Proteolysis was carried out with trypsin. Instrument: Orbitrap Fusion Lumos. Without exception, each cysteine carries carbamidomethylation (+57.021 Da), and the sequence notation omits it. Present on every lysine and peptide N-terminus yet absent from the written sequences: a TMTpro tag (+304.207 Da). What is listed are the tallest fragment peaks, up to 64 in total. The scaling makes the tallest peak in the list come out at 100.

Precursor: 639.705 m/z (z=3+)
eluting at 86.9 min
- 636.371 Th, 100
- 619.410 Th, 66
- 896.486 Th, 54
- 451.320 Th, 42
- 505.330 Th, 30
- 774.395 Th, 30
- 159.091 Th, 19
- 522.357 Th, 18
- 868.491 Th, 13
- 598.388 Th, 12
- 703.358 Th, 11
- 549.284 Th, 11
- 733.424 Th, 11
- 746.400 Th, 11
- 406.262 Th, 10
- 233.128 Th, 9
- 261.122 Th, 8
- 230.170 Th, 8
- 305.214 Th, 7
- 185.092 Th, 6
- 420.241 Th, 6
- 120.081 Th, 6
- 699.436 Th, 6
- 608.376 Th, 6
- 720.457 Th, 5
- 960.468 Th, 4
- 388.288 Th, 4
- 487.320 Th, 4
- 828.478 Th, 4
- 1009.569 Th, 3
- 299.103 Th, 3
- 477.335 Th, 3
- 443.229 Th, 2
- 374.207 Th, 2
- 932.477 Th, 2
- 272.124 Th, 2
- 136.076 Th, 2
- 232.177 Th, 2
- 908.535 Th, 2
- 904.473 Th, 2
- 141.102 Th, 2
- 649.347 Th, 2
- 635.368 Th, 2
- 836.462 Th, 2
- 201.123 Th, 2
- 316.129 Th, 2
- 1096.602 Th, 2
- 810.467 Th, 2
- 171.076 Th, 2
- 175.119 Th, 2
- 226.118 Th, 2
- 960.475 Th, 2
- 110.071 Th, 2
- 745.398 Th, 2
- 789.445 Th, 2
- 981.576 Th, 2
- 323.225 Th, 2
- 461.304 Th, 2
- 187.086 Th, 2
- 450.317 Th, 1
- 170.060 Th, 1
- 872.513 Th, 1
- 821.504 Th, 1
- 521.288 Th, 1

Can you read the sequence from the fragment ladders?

The precursor appears at m/z 639.705 with charge 3+; its neutral mass is 1916.093 Da.

y ions, from the C-terminus, starting at water plus a proton (19.018):
y1 451.320: +432.302 = K(+304.21)
y2 522.357: +71.037 = A
y3 619.410: +97.053 = P
y4 720.457: +101.047 = T
y5 821.504: +101.047 = T
y6 908.535: +87.031 = S
Taking the last y ion from MH+ leaves 1008.57 = a gap of unknown composition

b series, read from the N-terminus, starting from a proton (1.007):
b1 406.262: +405.255 = T with the terminal +304.21
b2 505.330: +99.068 = V
b3 636.371: +131.041 = M
b4 733.424: +97.053 = P
b5 896.486: +163.062 = Y
b6 1009.569: +113.083 = L/I
b7 1096.602: +87.033 = S

Peptide matched to the spectrum: TVMPYISTTPAK, computed mass 1916.094 Da. Note that the steps do not separate L from I.

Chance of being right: 99%
Peak labels:
636.371 → b3
619.410 → y3
896.486 → b5
451.320 → y1
505.330 → b2
522.357 → y2
868.491 → a5
733.424 → b4
406.262 → b1
233.128 → internal PY-CO
261.122 → internal PY
305.214 → intact tag
608.376 → a3
720.457 → y4
487.320 → b2-H2O
1009.569 → b6
477.335 → a2
374.207 → internal PYI
136.076 → Imm-Y
908.535 → y6
201.123 → internal IS
1096.602 → b7
981.576 → a6
821.504 → y5